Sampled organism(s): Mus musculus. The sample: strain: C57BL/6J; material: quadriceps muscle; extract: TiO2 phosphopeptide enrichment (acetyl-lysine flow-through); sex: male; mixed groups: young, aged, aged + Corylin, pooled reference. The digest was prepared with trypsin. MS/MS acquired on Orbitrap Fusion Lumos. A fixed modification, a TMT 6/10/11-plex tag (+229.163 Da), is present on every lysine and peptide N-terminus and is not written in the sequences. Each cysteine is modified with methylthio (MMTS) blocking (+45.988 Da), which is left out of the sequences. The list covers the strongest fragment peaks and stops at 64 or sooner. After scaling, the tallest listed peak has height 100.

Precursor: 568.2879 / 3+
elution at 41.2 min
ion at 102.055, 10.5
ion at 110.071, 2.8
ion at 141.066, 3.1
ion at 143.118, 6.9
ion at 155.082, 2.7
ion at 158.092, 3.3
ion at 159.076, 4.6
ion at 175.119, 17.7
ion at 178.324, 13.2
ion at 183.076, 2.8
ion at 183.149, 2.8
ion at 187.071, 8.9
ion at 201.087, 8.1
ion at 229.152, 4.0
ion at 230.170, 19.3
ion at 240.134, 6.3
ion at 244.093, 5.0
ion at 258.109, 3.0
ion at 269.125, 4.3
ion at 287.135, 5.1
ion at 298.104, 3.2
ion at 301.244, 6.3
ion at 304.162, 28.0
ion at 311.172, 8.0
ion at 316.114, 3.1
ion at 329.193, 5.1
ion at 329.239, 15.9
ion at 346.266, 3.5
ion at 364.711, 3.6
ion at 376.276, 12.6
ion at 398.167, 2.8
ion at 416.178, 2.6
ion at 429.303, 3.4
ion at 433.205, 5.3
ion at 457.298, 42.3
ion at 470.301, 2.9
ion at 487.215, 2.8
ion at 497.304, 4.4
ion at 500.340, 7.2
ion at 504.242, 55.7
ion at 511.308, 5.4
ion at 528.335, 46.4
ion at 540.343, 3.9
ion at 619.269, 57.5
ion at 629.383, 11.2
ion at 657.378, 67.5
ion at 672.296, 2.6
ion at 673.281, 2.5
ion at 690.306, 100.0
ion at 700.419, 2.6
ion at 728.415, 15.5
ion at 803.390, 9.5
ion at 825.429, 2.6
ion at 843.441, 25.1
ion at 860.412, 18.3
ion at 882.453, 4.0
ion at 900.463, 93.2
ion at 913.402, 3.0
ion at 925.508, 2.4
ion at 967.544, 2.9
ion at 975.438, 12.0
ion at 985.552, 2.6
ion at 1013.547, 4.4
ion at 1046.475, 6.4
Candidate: VQAEADGLADAEER
Conf.: very high
PTMs: only the fixed ones; Elemental formula: C67[13C]4H116N19[15N]O28; Explained intensity: 88%; Bond coverage: 13 of 13; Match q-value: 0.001; From protein: Myosin-4 (Myh4, Q5SX39); Organism: Mus musculus; Neutral mass: 1701.842 Da; Order not shown by the fragments: none
Annotation: 175.119 y1; 304.162 y2; 433.205 y3; 504.242 y4; 619.269 y5; 690.306 y6; 803.390 y7; 860.412 y8; 975.438 y9; 1046.475 y10; 329.239 b1; 457.298 b2; 528.335 b3; 657.378 b4; 728.415 b5; 843.441 b6; 900.463 b7; 1013.547 b8; 158.092 y1-17; 287.135 y2-17; 416.178 y3-17; 487.215 y4-17; 672.296 y6-18; 673.281 y6-17; 511.308 b3-17; 825.429 b6-18; 882.453 b7-18; 301.244 a1; 429.303 a2; 500.340 a3; 629.383 a4; 700.419 a5; 985.552 a8; 159.076 internal AD-28; 183.076 internal AE-18; 187.071 internal AD; 201.087 internal AE; 244.093 internal ADG; 258.109 internal ADA; 298.104 internal EAD-18; 316.114 internal EAD; 102.055 immonium E; 230.170 tag ion